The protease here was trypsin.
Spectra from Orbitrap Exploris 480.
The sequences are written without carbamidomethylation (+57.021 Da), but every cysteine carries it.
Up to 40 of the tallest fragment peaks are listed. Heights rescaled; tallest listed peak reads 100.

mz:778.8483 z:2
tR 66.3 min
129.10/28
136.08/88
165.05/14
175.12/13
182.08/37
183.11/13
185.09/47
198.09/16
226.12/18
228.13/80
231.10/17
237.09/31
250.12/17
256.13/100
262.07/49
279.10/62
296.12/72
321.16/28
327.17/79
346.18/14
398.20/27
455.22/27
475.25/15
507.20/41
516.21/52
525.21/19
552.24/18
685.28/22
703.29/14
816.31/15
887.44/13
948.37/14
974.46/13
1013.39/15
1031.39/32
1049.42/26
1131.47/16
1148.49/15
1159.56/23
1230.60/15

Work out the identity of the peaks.
y1 (182.08); y2 (296.12); b6 (703.29); b8 (948.37); b9 (1049.42); b9^2 (525.21); b10 (1148.49); y2-NH3 (279.10); b6-H2O (685.28); b7-H2O (816.31); b9-H2O^2 (516.21); b10-NH3 (1131.47); a2 (231.10); imm Y (136.08)

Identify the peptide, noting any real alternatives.
1. EENKSDMNTVLNY - very strong, 99%

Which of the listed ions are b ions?
b6, b8, b9 and b10.

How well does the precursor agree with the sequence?
The calculated m/z comes out at 778.8485, for an error of -0.3 ppm.

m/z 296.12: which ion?
The ion observed at m/z 296.12 is y2. It represents the last 2 residues (NY), charge 1+.

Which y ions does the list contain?
y1 and y2.